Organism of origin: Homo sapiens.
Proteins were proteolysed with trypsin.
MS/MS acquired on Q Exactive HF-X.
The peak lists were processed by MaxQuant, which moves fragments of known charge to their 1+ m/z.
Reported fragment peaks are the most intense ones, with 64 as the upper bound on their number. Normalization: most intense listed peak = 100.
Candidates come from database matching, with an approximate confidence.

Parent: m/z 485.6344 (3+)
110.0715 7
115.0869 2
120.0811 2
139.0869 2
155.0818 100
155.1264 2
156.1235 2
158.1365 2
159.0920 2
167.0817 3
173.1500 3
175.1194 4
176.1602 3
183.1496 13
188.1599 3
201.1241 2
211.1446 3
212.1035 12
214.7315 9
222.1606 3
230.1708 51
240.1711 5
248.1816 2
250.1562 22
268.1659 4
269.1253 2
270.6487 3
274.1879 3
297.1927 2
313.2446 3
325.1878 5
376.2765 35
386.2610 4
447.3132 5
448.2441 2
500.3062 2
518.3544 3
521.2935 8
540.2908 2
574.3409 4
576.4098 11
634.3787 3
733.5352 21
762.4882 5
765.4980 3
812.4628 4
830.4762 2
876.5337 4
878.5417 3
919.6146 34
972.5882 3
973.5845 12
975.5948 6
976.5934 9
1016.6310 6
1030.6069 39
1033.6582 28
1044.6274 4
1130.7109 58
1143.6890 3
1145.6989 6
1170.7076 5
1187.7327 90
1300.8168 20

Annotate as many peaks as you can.
m/z 155.0818: b2
m/z 159.0920: imm. W
m/z 183.1496: int. PL-CO
m/z 211.1446: int. PL
m/z 212.1035: int. PN
m/z 230.1708: tag ion
m/z 240.1711: a3
m/z 250.1562: b3-H2O
m/z 268.1659: b3
m/z 269.1253: int. GPN
m/z 297.1927: a4
m/z 325.1878: b4
m/z 376.2765: y1
m/z 733.5352: y2
m/z 919.6146: y3
m/z 1016.6310: y4-NH3
m/z 1033.6582: y4
m/z 1130.7109: y5
m/z 1170.7076: y6-NH3
m/z 1187.7327: y6
m/z 1300.8168: y7

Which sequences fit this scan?
GPLGPNWK[TMT6plex]K[TMT6plex] (99%)

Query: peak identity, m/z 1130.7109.
What appears at m/z 1130.7109 is y5, namely the last 5 residues (PNWKK), charge 1+.

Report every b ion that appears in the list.
b2, b3 and b4.